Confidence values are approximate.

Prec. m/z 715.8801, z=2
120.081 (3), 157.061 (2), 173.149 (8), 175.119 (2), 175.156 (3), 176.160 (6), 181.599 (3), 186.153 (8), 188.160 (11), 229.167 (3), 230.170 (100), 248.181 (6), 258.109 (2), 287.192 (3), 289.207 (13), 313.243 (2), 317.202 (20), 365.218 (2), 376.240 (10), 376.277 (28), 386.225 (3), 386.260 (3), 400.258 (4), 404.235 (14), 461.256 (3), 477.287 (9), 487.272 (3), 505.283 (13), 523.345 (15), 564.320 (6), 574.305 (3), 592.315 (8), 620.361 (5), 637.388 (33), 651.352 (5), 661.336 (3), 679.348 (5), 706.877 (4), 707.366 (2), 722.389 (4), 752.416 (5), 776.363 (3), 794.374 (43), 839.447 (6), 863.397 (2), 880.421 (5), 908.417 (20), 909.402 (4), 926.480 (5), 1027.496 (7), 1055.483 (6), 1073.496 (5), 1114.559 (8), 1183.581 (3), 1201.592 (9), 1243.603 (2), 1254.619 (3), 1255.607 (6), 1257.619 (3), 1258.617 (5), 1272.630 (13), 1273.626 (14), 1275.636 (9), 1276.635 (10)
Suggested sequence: (tmt)-SSTSSDNFK(tmt)
Assignment confidence: confident, 99%
Modifications: a TMT 6/10/11-plex tag on the N-terminus and a TMT 6/10/11-plex tag on K9
Chemical formula: C55[13C]8H101N13[15N]2O22
Mass error: +0.1 ppm
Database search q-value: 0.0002
Species: Rattus norvegicus
Precursor neutral mass: 1429.746 Da
Residues the ladder does not order: none
Peak labels:
120.081 3 imm F
157.061 2 ?
173.149 8 ?
175.119 2 ?
175.156 3 ?
176.160 6 ?
181.599 3 ?
186.153 8 ?
188.160 11 ?
229.167 3 ?
230.170 100 whole tag
248.181 6 ?
258.109 2 ?
287.192 3 ?
289.207 13 a1
313.243 2 ?
317.202 20 b1
365.218 2 ?
376.240 10 a2
376.277 28 y1
386.225 3 b2-H2O
386.260 3 ?
400.258 4 ?
404.235 14 b2
461.256 3 ?
477.287 9 a3
487.272 3 b3-H2O
505.283 13 b3
523.345 15 y2
564.320 6 a4
574.305 3 b4-H2O
592.315 8 b4
620.361 5 y3-NH3
637.388 33 y3
651.352 5 a5
661.336 3 b5-H2O
679.348 5 b5
706.877 4 p-H2O^2+
707.366 2 p-NH3^2+
722.389 4 ?
752.416 5 y4
776.363 3 b6-H2O
794.374 43 b6
839.447 6 y5
863.397 2 ?
880.421 5 a7
908.417 20 b7
909.402 4 ?
926.480 5 y6
1027.496 7 a8
1055.483 6 b8
1073.496 5 ?
1114.559 8 y8
1183.581 3 ?
1201.592 9 ?
1243.603 2 ?
1254.619 3 ?
1255.607 6 ?
1257.619 3 ?
1258.617 5 ?
1272.630 13 ?
1273.626 14 ?
1275.636 9 ?
1276.635 10 ?

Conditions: The sample material stems from Rattus norvegicus. Sample details: material: whole brain. Digestion: trypsin. Setup: Orbitrap Fusion, HCD.